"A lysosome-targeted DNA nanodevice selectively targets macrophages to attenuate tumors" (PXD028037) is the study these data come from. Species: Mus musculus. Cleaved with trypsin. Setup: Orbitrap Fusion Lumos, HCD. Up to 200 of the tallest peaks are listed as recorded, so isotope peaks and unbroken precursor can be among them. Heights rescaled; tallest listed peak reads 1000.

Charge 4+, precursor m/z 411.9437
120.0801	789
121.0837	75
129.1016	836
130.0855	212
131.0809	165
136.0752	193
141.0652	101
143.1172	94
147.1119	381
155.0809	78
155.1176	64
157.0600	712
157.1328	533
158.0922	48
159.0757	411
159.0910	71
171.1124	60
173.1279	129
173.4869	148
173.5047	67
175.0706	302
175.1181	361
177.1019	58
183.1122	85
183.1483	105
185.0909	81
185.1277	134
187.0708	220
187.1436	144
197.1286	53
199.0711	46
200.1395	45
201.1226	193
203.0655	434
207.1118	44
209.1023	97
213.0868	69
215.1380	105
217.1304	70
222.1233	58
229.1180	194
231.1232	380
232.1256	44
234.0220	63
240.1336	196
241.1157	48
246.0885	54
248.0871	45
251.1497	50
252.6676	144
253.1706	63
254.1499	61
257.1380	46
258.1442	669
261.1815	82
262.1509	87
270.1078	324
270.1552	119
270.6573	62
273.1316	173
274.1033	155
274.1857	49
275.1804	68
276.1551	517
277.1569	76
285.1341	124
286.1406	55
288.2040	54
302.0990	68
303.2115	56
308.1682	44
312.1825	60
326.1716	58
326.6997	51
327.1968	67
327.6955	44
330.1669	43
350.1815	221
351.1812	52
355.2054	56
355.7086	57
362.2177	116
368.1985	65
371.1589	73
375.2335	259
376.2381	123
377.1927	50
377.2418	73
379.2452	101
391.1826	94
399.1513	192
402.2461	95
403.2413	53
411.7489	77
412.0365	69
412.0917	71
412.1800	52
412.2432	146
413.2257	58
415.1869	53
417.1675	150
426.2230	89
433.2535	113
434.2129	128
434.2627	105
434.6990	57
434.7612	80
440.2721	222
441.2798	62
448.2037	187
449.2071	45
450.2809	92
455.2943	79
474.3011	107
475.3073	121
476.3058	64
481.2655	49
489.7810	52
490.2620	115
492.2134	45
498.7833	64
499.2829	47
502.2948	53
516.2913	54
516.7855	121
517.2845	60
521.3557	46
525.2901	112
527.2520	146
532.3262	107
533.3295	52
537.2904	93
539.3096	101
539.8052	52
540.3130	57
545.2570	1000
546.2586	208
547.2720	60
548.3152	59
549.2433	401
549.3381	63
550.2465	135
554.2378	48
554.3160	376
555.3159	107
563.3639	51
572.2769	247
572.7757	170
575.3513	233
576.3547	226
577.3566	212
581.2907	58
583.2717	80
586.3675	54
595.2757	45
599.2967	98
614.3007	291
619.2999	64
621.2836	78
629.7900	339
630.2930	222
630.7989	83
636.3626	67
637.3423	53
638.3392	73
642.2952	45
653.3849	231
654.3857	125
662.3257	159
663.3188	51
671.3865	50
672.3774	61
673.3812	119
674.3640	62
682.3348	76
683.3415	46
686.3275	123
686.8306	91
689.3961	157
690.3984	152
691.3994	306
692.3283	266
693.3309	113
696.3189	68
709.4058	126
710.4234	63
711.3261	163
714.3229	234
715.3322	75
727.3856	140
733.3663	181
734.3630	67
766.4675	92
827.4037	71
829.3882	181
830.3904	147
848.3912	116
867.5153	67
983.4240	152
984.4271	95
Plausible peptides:
#1 SDALDGEKHFPGDEK (0.99)
Modified residues: none; Elemental formula: C70H105N19O27; Monoisotopic mass: 1643.7427 Da; Precursor error: +1.8 ppm; Intensity explained: 33%; Bonds covered: 11 of 14; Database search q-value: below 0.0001; Precursor neutral mass: 1643.746 Da; Stretches of unproven order: S1-D2, G6-K8
What each peak is: 545.26 y5; 129.10 y1-H2O; 120.08 immonium F; 258.14 y2-H2O; 276.16 y2; 203.07 b2; 147.11 y1; 629.79 y11^2; 270.11 int(PGD); 175.07 a2; 692.33 y6; 572.28 y10^2; 630.29 y11^2 isotope; 130.09 y1-NH3; 546.26 y5 isotope; 399.15 int(PGDE); 448.20 y4; 829.39 y7; 273.13 y5^2; 572.78 y10^2 isotope; 274.10 b3; 830.39 y7 isotope; 527.25 y5-H2O; 686.33 y12^2; 693.33 y6 isotope; 391.18 y3; 686.83 y12^2 isotope; 630.80 y11^2 2nd isotope; 621.28 y11-NH3^2; 277.16 y2 isotope; 121.08 immonium F isotope; 302.10 int(DGE); 286.14 int(LDG); 449.21 y4 isotope
Probably mixed in: MNTVLSR, 2+, precursor 410.72. Ions: 175.12 y1; 246.09 b2; 262.15 y2; 375.23 y3; 474.30 y4; 575.35 y5; 689.40 y6